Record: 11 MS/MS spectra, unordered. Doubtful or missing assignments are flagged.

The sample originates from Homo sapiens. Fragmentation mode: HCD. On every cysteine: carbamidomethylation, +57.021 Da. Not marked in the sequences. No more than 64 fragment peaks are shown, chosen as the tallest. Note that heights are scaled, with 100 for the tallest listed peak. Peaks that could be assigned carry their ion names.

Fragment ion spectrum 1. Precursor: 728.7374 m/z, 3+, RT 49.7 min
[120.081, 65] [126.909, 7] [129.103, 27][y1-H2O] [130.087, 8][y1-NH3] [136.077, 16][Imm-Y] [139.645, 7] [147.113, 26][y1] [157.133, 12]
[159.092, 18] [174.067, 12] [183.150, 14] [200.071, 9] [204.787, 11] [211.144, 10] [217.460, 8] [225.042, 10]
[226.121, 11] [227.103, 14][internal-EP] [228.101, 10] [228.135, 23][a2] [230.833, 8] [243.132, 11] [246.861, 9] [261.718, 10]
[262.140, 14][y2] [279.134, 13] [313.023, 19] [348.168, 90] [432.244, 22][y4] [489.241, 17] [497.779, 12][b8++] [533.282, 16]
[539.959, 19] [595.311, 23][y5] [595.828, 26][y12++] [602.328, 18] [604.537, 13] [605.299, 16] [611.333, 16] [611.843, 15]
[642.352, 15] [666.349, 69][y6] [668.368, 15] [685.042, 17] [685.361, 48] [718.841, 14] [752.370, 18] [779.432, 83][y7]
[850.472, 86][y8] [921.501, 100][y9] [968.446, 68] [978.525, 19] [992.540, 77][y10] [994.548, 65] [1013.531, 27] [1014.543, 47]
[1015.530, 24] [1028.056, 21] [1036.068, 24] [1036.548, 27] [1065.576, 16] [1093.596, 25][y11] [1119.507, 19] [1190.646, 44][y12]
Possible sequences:
1. [+42.0106]-NVLRIINEPTAAAIAYGLDK | 99%
PTMs: acetylation on the N-terminus
Share of listed intensity explained: 42%

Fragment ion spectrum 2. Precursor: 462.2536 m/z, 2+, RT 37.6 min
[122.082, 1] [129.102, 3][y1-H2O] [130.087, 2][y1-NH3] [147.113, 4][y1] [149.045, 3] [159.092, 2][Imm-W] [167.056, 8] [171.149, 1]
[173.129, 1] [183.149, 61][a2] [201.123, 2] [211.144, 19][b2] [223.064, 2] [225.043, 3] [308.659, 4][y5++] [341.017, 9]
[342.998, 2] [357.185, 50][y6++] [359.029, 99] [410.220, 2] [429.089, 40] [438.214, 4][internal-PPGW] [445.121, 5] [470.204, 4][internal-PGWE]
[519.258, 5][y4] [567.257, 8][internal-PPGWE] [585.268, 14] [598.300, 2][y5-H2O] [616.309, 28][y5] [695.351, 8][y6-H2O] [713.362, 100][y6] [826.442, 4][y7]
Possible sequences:
1. PLPPGWEK | 99%
PTMs: none
Share of listed intensity explained: 62%

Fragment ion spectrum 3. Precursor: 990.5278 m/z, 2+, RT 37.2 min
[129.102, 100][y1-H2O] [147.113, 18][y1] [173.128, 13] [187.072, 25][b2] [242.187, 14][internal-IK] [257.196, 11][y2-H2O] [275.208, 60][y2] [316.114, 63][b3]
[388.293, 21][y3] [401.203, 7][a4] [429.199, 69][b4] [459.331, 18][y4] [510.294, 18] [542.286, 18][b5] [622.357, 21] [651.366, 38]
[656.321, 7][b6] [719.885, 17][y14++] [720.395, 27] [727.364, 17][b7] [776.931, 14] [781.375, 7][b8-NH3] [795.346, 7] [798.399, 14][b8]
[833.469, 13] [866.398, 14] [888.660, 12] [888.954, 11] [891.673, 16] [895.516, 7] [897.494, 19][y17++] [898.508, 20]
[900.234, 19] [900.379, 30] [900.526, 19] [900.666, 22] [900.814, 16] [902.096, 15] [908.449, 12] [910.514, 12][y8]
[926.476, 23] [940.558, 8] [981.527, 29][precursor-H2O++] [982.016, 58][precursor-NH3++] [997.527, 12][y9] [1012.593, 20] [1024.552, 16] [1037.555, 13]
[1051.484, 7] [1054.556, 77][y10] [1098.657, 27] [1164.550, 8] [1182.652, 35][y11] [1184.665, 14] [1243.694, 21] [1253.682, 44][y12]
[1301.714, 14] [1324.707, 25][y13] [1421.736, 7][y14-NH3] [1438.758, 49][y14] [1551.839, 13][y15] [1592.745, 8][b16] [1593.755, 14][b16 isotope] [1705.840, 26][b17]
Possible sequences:
1. ADELINAAKGSSNSYAIKK | 99%
PTMs: none
Share of listed intensity explained: 63%

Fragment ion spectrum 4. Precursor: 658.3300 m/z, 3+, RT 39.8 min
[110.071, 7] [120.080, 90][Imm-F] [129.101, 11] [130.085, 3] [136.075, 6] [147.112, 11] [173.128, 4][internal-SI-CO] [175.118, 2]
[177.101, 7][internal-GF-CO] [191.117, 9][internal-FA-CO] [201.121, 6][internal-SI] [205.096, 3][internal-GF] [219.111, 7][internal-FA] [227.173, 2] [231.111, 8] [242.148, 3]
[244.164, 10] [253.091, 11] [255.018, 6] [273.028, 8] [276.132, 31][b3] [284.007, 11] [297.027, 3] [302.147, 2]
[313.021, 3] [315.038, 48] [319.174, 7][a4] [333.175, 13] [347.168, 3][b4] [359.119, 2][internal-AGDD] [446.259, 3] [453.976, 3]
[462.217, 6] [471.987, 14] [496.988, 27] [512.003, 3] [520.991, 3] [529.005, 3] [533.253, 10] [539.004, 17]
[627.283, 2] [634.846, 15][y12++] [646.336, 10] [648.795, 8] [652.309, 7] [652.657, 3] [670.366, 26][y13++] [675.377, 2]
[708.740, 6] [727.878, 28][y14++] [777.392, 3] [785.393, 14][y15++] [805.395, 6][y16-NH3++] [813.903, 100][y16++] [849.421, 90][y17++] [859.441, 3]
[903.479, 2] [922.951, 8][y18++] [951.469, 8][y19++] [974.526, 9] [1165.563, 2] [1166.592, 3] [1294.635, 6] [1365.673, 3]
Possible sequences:
1. AGFAGDDAPQ[+0.9840]AVFPSIVGRP | 90%
PTMs: deamidation on Q10
Share of listed intensity explained: 59%

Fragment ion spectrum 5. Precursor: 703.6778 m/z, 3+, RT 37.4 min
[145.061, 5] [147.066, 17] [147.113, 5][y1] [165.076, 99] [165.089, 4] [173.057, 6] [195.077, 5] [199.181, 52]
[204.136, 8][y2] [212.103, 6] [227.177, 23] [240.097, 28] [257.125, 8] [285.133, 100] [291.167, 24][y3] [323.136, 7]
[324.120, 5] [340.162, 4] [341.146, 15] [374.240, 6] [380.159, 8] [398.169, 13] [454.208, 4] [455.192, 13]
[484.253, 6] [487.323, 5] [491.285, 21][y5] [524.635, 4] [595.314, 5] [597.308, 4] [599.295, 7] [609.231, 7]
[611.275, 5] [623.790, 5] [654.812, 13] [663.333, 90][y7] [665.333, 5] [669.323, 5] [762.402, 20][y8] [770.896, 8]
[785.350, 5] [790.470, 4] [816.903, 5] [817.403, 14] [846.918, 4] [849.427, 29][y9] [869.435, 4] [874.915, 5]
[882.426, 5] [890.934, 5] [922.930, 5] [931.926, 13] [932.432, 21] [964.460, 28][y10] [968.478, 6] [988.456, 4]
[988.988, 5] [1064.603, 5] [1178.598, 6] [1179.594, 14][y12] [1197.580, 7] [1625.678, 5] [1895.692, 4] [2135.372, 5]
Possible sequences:
1. STERILDDSKDSVGDSLSGK | 90%
PTMs: none
Share of listed intensity explained: 27%

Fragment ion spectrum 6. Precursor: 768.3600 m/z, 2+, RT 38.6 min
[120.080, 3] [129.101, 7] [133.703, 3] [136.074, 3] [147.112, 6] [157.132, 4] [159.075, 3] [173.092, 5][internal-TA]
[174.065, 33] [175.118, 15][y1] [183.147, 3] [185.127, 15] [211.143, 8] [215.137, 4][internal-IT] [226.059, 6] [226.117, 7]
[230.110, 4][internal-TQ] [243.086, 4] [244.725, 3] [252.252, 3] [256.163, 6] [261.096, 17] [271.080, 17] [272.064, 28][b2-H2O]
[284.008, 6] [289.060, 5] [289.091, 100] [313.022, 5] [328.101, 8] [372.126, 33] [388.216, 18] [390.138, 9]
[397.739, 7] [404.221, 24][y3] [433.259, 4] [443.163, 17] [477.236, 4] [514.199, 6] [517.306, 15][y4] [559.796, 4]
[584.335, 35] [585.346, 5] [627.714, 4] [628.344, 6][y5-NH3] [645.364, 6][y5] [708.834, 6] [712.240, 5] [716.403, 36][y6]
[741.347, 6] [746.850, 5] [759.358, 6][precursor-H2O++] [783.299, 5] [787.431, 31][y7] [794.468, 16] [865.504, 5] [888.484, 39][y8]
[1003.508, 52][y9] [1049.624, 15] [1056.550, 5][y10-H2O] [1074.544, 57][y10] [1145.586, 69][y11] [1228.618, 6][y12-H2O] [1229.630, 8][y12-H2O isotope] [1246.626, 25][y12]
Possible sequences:
1. [+42.0106]-SCTAADTAAQITQR | 99%
PTMs: acetylation on the N-terminus
Share of listed intensity explained: 48%

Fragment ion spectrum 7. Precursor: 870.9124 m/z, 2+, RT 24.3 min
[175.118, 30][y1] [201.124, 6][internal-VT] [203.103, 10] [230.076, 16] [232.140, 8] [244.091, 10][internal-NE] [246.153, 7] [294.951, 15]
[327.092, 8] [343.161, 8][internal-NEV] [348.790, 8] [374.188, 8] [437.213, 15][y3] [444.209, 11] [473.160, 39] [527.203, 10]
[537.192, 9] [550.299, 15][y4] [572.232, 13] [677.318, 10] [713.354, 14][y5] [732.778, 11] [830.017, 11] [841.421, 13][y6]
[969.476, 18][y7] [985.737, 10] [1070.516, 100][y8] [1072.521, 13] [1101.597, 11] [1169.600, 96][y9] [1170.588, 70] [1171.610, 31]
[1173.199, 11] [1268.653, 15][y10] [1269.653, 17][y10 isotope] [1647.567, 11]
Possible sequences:
1. [+43.0058]-WNEVVTQQYLFDR | 90%
PTMs: carbamylation on the N-terminus
Share of listed intensity explained: 50%

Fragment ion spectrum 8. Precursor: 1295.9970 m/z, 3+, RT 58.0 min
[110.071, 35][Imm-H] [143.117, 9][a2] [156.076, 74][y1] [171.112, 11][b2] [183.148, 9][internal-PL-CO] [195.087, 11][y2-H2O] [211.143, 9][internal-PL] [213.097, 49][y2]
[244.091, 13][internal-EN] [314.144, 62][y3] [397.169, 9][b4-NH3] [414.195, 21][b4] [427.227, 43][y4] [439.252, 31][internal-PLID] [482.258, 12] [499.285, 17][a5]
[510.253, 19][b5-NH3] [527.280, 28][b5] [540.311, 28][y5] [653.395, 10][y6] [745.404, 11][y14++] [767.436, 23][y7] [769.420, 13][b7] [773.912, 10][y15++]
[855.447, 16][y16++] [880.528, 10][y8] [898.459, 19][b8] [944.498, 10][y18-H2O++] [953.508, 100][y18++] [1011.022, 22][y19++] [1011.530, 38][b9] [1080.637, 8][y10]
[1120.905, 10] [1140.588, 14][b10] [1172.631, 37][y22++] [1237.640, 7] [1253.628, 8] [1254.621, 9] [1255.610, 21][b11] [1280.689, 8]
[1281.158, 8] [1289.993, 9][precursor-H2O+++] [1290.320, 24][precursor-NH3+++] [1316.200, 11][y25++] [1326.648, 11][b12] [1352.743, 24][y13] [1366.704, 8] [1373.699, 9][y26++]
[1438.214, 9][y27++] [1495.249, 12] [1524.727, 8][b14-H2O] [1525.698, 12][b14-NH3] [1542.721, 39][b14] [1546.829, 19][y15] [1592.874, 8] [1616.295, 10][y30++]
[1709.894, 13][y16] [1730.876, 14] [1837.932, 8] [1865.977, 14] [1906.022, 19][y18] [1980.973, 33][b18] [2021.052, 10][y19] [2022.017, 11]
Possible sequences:
1. GIENIKNEIEDASEPLIDPVYGHGSQSLINLLLTGH | 99%
PTMs: none
Share of listed intensity explained: 89%

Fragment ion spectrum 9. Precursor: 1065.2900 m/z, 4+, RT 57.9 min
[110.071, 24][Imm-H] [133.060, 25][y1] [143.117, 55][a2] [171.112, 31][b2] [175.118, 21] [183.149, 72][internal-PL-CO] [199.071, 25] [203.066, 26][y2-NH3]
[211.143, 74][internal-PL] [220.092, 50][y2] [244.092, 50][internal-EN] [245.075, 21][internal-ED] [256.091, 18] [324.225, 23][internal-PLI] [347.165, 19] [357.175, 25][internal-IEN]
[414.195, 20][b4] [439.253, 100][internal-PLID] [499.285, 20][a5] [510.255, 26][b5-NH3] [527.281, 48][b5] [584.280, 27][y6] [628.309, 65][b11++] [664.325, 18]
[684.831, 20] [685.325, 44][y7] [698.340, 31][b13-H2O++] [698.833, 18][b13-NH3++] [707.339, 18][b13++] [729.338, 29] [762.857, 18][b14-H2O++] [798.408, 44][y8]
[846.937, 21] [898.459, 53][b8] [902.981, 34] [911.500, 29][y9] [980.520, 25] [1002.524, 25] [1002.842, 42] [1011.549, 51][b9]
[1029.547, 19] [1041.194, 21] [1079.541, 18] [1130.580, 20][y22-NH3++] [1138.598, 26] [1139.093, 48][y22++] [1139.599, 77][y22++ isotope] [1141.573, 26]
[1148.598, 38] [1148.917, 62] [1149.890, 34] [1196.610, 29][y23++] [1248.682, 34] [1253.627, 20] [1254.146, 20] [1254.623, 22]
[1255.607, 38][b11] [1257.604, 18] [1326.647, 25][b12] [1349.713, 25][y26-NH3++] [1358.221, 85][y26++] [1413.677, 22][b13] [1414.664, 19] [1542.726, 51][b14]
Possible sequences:
1. GIENIKNEIEDASEPLIDPVYGHGSQSLINLLLTGHAVSN selected as M+1 | 60%
2. GIENIKNEIEDASEPLIDPVYGHGSQSLIN[+0.9840]LLLTGHAVSN | 25%
3. GIENIKNEIEDASEPLIDPVYGHGSQ[+0.9840]SLINLLLTGHAVSN | 5%

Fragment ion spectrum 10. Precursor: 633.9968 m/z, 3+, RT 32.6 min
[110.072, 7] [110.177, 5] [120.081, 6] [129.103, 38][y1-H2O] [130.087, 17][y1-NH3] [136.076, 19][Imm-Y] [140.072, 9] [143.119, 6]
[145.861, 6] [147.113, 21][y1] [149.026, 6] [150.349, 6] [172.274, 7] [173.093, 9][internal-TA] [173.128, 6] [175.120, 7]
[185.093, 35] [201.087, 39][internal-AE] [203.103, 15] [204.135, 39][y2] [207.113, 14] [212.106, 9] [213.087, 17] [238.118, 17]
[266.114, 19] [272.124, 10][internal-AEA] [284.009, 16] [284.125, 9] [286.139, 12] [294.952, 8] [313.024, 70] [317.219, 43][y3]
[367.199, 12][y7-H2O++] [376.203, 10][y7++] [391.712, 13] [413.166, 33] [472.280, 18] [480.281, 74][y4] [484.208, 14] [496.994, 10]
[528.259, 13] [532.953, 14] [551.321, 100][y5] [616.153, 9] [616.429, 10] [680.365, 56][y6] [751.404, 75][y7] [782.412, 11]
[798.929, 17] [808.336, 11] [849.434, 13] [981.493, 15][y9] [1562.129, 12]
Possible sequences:
1. AMVLTKM[+15.9949]KETAEAYLGK | 55%
2. AM[+15.9949]VLTKMKETAEAYLGK | 35%

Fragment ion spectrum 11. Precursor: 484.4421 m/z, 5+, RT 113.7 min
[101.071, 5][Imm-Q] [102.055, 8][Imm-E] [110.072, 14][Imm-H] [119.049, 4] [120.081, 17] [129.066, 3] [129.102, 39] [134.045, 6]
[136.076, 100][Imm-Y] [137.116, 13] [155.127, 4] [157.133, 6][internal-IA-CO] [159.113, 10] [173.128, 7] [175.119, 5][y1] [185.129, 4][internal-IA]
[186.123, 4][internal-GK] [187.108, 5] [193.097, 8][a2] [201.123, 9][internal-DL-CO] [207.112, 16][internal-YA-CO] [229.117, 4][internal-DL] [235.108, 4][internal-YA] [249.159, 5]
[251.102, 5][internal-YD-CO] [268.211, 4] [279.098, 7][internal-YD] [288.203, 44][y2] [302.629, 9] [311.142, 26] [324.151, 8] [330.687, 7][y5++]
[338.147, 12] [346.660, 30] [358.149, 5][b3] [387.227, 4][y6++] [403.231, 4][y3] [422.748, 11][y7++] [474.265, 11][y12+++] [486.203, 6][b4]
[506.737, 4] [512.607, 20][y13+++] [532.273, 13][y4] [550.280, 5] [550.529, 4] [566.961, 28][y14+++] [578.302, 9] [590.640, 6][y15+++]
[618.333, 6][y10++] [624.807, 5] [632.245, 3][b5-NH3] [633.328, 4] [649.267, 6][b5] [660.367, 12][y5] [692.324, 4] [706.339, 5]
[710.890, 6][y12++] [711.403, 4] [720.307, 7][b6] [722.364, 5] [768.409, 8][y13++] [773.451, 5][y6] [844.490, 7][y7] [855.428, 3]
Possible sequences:
1. GYHQYAYDGKDYIALKEDLR | 99%
PTMs: none
Share of listed intensity explained: 62%